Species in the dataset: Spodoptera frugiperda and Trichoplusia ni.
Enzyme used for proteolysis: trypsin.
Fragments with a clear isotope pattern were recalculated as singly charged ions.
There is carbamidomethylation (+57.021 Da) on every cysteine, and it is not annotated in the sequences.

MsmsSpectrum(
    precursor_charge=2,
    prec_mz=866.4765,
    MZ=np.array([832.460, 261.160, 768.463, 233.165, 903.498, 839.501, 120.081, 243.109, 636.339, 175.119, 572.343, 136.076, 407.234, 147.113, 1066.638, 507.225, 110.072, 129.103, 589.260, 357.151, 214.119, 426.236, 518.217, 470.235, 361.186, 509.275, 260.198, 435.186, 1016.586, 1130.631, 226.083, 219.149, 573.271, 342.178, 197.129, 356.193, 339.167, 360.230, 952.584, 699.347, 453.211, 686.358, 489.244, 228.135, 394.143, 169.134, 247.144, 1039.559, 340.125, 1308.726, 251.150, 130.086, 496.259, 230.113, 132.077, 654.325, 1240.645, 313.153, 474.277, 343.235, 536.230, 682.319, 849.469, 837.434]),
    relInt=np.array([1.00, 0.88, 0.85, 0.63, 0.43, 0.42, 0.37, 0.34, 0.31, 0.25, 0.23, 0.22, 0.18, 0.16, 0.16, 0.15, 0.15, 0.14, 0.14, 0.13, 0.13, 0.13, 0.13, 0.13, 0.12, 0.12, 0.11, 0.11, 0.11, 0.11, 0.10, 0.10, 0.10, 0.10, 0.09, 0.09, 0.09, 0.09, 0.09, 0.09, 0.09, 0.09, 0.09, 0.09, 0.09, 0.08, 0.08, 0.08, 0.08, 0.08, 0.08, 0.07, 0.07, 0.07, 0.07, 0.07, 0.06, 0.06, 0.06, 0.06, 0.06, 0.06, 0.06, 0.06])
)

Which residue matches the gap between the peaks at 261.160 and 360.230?
The spacing comes out at 99.070. That corresponds to valine (V), residue mass 99.068.

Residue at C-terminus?
Lysine, K.

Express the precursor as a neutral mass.
1730.938 Da, the result of (m/z minus 1.00728) times 2.

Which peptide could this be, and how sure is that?
1) IFVNQNLAPVTQM(+15.99)IK (0.99)

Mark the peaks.
147.113: y1, 260.198: y2, 407.234: y3, 636.339: y5, 832.460: y7, 903.498: y8, 1016.586: y9, 1130.631: y10, 261.160: b2, 360.230: b3, 474.277: b4, 129.103: y1-H2O, 130.086: y1-NH3, 343.235: y3-CH4SO, 572.343: y5-CH4SO, 768.463: y7-CH4SO, 839.501: y8-CH4SO, 952.584: y9-CH4SO, 1308.726: y12-CH4SO, 699.347: b6-NH3, 233.165: a2, 169.134: internal PV-CO, 197.129: internal PV, 214.119: internal VN, 219.149: internal FV-CO, 228.135: internal NL, 230.113: internal TQ, 243.109: internal NQ, 247.144: internal FV, 342.178: internal VNQ, 356.193: internal QNL, 357.151: internal NQN, 361.186: internal FVN, 426.236: internal PVTQ, 470.235: internal NQNL, 489.244: internal FVNQ, 573.271: internal PVTQM(+15.99), 686.358: internal PVTQM(+15.99)I, 120.081: F immonium